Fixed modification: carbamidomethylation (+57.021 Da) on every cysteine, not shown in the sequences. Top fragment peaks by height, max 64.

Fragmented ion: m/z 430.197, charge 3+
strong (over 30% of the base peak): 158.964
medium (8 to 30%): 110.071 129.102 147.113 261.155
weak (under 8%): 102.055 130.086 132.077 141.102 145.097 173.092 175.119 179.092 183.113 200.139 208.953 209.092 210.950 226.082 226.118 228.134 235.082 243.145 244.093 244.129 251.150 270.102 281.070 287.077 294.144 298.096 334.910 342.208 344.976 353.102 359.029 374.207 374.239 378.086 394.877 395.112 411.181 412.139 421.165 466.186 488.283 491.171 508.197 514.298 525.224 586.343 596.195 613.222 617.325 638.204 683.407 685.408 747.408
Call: NCHLM[Oxidation]ENINK, very high
PTMs: oxidation on M5 | Elemental formula: C51H85N17O18S2 | Theoretical neutral mass: 1287.5700 Da | Intensity explained: 31% | Bond coverage: 7 of 9 | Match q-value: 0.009 | Order not shown by the fragments: N1-H3
Fragment annotation:
imm E	102.055
imm H	110.071
y1-H2O	129.102
y1-NH3	130.086
y1	147.113
y2-H2O	243.145
y2-NH3	244.129
y2	261.155
y3	374.239
b3-NH3	395.112
int(CHL)	411.181
b3	412.139
y4	488.283
b4-NH3	508.197
b4	525.224
y5	617.325

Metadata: Taxonomy: Rattus norvegicus. Proteins were subjected to digestion with trypsin.